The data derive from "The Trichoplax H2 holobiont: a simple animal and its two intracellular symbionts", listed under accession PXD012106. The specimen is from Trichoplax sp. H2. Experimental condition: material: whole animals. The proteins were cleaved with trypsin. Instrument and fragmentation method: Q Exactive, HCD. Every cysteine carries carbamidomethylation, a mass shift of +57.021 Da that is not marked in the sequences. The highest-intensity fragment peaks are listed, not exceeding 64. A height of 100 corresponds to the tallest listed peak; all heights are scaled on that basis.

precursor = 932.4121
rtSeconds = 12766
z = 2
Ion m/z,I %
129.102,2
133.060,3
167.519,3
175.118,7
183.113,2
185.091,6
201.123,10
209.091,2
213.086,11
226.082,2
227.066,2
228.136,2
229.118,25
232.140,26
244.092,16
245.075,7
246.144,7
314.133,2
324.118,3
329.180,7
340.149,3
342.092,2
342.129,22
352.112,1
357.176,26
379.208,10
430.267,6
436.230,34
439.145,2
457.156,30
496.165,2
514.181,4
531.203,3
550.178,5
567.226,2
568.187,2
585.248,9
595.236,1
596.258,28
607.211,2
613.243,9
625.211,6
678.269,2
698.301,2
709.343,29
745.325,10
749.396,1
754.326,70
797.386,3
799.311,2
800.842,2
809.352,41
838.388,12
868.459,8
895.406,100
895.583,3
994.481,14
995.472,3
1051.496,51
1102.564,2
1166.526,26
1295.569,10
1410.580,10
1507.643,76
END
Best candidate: IDQPDEDGVGELCGFGR, near certain
Mods: only the fixed ones
Formula: C77H118N22O30S
Precursor error: -0.5 ppm
Intensity explained: 88%
Cleavages seen: 15 of 16
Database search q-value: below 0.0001
Annotated peaks: 895.41 = y8, 1507.64 = y14, 754.33 = y14^2, 1051.50 = y10, 809.35 = y15-18^2, 436.23 = y4, 457.16 = int(PDED), 709.34 = y6, 596.26 = y5, 357.18 = b3, 232.14 = y2, 1166.53 = y11, 229.12 = b2, 342.13 = int(PDE), 244.09 = int(DQ), 994.48 = y9, 838.39 = y7, 213.09 = int(PD), 201.12 = a2, 1295.57 = y12, 1410.58 = y13, 379.21 = y3, 745.33 = y14-18^2, 613.24 = int(PDEDGV), 329.18 = a3, 245.08 = int(DE), 175.12 = y1, 185.09 = int(PD-28), 324.12 = int(PDE-18), 340.15 = b3-17, 698.30 = b6, 227.07 = int(DE-18)